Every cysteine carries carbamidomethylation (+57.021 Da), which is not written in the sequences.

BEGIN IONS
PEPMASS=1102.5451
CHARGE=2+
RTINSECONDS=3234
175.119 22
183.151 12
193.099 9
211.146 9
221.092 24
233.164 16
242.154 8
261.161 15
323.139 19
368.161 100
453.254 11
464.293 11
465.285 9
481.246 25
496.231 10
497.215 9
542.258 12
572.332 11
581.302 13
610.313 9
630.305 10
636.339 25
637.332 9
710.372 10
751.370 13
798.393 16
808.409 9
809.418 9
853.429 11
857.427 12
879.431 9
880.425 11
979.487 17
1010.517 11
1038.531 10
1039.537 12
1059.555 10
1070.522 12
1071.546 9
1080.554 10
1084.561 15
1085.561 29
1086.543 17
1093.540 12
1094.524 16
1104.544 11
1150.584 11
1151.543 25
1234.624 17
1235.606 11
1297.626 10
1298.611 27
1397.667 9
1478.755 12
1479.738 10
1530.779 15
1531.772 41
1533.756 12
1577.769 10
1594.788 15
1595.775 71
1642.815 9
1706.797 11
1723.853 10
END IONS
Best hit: GYFIQPTVFGDVQ[Deamidated]DGM[Oxidation]TIAK 0.95
PTMs: deamidation on Q13 and oxidation on M16
Calculated mass: 2203.0507 Da
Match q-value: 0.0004
Neutral mass: 2203.076 Da
Assigned peaks: a2 at 193.10; b2 at 221.09; internal IQ at 242.15; internal FI at 261.16; b3 at 368.16; a4 at 453.25; b4 at 481.25; y6 at 636.34; y7 at 751.37; y15++ at 798.39; y16-H2O++ at 853.43; y8 at 880.43; y9 at 979.49; parent-H2O++ at 1093.54; y10 at 1094.52; y11 at 1151.54; y12 at 1298.61; y13 at 1397.67; y15-CH4SO at 1531.77; y15-H2O at 1577.77; y15 at 1595.78; y16-NH3 at 1706.80; y16 at 1723.85

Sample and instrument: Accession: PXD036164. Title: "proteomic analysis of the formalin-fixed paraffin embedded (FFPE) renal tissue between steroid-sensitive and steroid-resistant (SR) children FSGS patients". Sample from Homo sapiens. Sample conditions: material: kidney biopsy, formalin-fixed paraffin-embedded; clinical group: focal segmental glomerulosclerosis (children). The protease used was trypsin. For these measurements the instrument was Q Exactive HF and fragmentation was done by HCD.